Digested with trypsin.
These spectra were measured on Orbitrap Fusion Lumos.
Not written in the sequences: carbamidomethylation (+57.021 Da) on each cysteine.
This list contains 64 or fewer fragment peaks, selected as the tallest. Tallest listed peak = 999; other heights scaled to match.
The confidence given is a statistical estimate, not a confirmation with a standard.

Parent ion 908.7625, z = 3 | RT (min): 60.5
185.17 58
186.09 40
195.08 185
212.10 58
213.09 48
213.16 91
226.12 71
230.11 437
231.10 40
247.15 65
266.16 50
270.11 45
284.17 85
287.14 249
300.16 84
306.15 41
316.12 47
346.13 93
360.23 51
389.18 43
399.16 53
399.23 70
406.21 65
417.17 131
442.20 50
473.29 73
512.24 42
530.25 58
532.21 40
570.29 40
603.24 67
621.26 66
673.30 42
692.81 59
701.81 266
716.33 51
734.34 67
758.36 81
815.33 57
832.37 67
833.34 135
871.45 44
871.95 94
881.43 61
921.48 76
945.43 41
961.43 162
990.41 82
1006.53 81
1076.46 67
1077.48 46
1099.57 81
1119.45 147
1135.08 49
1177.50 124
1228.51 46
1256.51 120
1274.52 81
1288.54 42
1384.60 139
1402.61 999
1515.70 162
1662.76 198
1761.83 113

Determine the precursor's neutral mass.
2723.266 Da, where the mass equals 3 times (m/z − 1.00728).

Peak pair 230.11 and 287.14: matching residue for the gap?
A difference of 57.03 is observed; it matches glycine (G), residue mass 57.02.

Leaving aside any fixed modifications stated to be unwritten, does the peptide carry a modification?
No modification to report.

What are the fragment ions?
284.17 [y2 +HK]; 673.30 [y5 +MEE]; 417.17 [y6++ +C]; 961.43 [y7 +K]; 1076.46 [y8 +D]; 1177.50 [y9 +T]; 1402.61 [y11 +PQ]; 701.81 [y11++]; 1515.70 [y12 +L]; 758.36 [y12++]; 1662.76 [y13 +F]; 1761.83 [y14 +V]; 881.43 [y14++]; 230.11 [b2 +TQ]; 287.14 [b3 +G]; 266.16 [y2-H2O]; 1288.54 [y10-NH3]; 1384.60 [y11-H2O]; 692.81 [y11-H2O++]; 212.10 [b2-H2O]; 213.09 [b2-NH3]; 270.11 [b3-NH3]; 945.43 [b9-H2O]; 185.17 [int. IV-CO]; 186.09 [int. QG]; 213.16 [int. IV]; 226.12 [int. PQ]; 231.10 [int. TE]; 247.15 [int. VF]; 300.16 [int. DAI]; 306.15 [int. GFT]; 316.12 [int. EDA]; 346.13 [int. TED]; 360.23 [int. IVF]; 399.23 [int. DAIV]; 442.20 [int. PQTD]; 570.29 [int. PQTDK]

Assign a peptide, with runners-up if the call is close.
TQGFTEDAIVFLPQTDKCMEEHK
How sure: firm

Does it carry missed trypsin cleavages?
1, C-terminal to K17.

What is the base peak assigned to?
m/z 1402.61 = y11; the last 11 residues (PQTDKCMEEHK), charge 1+.

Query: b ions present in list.
b2 and b3.

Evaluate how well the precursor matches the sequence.
The error is +3.1 ppm, given a calculated m/z of 908.7596.